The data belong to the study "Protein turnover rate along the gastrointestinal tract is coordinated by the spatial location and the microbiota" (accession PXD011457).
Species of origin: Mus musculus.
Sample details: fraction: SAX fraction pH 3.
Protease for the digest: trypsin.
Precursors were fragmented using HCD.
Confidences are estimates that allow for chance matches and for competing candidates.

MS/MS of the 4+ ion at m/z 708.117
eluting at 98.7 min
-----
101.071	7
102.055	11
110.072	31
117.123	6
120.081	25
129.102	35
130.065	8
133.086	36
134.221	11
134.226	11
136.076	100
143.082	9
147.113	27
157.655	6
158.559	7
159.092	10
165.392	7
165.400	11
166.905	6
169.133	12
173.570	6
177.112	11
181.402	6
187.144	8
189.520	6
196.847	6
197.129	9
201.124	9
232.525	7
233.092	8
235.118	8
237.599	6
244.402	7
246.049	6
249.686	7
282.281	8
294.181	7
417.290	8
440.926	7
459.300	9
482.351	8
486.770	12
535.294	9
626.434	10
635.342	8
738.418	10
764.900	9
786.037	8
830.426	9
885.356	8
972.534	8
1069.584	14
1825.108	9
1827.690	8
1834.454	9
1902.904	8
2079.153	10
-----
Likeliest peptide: YNDEPVQIRVTMGKEPPHLMSIFK - 60%
Assigned peaks: 101.071 immonium Q, 102.055 immonium E, 110.072 immonium H, 120.081 immonium F, 129.102 y1-H2O, 136.076 immonium Y, 147.113 y1, 294.181 y2, 486.770 y8^2+, 535.294 y9^2+, 738.418 y6, 972.534 y8, 1069.584 y9